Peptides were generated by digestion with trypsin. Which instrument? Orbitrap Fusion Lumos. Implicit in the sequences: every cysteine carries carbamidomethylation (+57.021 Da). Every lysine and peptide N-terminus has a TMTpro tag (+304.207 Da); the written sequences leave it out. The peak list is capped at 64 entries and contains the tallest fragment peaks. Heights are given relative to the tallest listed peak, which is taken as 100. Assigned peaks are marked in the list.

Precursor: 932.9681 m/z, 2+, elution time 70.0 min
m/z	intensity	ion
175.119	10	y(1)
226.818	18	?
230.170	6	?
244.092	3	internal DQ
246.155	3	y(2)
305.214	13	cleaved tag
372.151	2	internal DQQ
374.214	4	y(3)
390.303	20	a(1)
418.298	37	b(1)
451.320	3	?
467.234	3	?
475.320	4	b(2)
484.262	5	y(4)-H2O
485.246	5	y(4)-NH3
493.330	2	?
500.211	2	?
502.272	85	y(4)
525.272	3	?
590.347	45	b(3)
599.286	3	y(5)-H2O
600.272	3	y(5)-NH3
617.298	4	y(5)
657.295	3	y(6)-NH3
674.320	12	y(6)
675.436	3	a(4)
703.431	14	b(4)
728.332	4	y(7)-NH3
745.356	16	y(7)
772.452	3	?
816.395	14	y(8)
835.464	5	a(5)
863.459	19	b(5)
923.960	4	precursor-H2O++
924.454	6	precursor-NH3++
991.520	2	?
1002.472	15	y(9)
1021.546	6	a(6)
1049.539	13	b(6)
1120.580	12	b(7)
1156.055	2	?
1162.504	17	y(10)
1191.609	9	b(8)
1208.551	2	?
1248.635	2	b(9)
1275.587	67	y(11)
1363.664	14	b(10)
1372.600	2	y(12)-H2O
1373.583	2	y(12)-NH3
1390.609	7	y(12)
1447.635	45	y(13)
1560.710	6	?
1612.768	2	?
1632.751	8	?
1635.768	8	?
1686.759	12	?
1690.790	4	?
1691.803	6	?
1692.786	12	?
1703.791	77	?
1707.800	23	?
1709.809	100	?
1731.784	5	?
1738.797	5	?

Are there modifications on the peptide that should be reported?
Nope.

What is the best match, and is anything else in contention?
IGDLCWAAGDQQAR
Conf.: 99%

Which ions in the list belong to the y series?
y1, y2, y3, y4, y5, y6, y7, y8, y9, y10, y11, y12 and y13.

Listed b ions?
b1, b2, b3, b4, b5, b6, b7, b8, b9 and b10.

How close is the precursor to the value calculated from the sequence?
The m/z calculates to 932.9684, so the error is -0.3 ppm.

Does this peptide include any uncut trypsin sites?
No.